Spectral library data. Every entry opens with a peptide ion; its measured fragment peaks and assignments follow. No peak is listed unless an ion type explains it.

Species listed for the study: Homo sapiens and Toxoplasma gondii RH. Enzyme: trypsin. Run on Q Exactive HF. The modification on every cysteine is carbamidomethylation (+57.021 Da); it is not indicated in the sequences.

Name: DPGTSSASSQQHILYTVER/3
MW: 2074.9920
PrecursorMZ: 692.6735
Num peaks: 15
175.120 10 y1
504.278 9 y4
640.288 31 b13-NH3²⁺
667.345 34 y5
722.361 10 y12-NH3²⁺
730.877 22 y12²⁺
766.398 25 y13²⁺
780.427 100 y6
809.910 27 y14²⁺
853.427 52 y15²⁺
893.513 76 y7
923.453 24 y17-H2O²⁺
932.460 29 y17²⁺
1030.576 70 y8
1158.628 40 y9
Posterior probability: 0.99

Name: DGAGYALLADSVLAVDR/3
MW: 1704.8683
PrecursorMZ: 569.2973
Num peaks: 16
136.076 7 imm. Y
175.119 21 y1
273.117 3 y2-NH3
290.146 3 y2
292.130 6 int. AGY
389.215 18 y3
399.223 5 int. LAVD
460.253 49 y4
535.213 7 b6
573.337 100 y5
620.304 12 a7
648.302 10 b7
672.409 24 y6
759.429 33 y7
874.464 24 y8
945.495 65 y9
Posterior probability: 0.99

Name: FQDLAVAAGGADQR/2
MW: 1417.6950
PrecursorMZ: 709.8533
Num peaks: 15
120.081 7 imm. F
175.119 10 y1
276.135 8 b2
300.156 6 int. DLA
303.178 24 y2
391.162 25 b3
586.257 6 y6-NH3
603.286 24 y6
674.326 37 y7
745.360 91 y8
799.395 7 b8-NH3
844.429 76 y9
915.467 75 y10
1028.544 32 y11
1143.576 100 y12
Posterior probability: 0.90

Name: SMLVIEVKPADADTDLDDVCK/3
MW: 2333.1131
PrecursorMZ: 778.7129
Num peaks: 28
129.103 3 y1-H2O
185.165 2 int. LV-CO
191.085 4 a2
213.160 2 int. LV
219.080 6 b2
228.171 1 int. VK
243.134 3 int. IE
307.144 4 y2
332.164 10 b3
342.205 4 int. VIE
406.214 2 y3
431.232 3 b4
470.189 2 int. PADAD
521.240 4 y4
636.270 6 y5
717.807 10 y13²⁺
749.354 11 y6
781.851 11 y14²⁺
831.389 3 y15²⁺
864.376 8 y7
886.906 5 y16-H2O²⁺
952.453 8 y17²⁺
965.426 14 y8
1080.449 6 y9
1151.492 9 y10
1266.531 8 y11
1416.603 10 y13-H2O
1434.611 100 y13
Posterior probability: 0.99